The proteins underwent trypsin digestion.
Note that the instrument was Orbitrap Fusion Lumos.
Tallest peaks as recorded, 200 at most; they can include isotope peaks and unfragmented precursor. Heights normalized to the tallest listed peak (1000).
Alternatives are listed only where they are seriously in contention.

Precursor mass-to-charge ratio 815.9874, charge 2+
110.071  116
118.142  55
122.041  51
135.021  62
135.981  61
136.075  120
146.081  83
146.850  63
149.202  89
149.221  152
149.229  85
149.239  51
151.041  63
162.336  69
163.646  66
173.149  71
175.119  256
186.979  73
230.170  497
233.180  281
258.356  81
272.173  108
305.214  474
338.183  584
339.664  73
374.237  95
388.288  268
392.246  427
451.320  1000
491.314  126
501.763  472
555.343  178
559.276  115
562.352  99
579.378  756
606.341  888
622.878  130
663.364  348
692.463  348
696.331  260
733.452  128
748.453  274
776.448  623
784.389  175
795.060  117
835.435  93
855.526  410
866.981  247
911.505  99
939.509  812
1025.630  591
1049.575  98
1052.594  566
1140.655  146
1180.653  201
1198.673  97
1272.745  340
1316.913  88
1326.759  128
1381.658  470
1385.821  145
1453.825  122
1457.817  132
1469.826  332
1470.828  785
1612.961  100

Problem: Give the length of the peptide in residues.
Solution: The peptide is 9 residues long.

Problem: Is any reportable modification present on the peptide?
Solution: Yes. Modification list: a TMTpro tag on the N-terminus, deamidation on N3 and a TMTpro tag on K9.

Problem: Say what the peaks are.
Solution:
ion	m/z
Imm-Y	136.075
whole tag	305.214
b1	392.246
y1	451.320
b2	491.314
y2-NH3	562.352
y2	579.378
b3	606.341
b4	663.364
y3	692.463
a5	748.453
b5	776.448
y4	855.526
b6	939.509
y6	1025.630
b7	1052.594
y7	1140.655
b8	1180.653

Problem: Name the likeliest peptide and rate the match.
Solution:
1. (tmtpro)-SVN(deam)GLYIQK(tmtpro) 99%

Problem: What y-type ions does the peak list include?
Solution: y1, y2, y3, y4, y6 and y7.

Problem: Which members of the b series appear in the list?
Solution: b1, b2, b3, b4, b5, b6, b7 and b8.

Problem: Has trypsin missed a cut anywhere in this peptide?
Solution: No missed sites.